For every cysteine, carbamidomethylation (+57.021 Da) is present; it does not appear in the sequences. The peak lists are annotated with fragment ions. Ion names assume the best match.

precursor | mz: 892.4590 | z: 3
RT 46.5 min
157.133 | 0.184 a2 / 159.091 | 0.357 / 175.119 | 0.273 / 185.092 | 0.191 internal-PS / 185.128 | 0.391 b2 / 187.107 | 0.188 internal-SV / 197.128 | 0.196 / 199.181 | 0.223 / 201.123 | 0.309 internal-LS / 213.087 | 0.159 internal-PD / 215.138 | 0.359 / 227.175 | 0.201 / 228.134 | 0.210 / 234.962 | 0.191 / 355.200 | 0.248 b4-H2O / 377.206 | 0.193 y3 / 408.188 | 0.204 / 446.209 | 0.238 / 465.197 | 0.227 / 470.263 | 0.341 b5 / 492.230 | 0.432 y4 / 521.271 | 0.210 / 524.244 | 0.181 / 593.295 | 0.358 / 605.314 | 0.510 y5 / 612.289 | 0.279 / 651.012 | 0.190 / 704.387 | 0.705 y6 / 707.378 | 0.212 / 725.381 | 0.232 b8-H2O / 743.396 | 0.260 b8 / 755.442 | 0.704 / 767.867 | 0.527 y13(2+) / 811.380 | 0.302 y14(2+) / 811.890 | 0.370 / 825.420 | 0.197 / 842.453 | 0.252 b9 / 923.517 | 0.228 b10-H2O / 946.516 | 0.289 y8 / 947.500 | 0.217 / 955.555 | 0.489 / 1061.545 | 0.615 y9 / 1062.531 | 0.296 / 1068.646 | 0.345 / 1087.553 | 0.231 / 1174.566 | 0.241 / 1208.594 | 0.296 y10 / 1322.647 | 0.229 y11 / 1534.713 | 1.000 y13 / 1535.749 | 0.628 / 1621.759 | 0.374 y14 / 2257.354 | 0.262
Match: LASTPSSVVVLSPDNFDEIVLDETK
Reliability: 0.50
Close rivals: IASTPSSVVVLSPDNFDEIVLDETK [0.50]
Measured neutral mass: 2674.355 Da

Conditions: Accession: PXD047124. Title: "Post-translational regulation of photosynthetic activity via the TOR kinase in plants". The sample derives from Nicotiana benthamiana. Conditions of this sample: material: leaf; treatment: biotin labelling; time: 30 min; extract: streptavidin enrichment of biotinylated proteins. Proteins were subjected to digestion with trypsin. MS2 spectra: HCD, acquired on Q Exactive.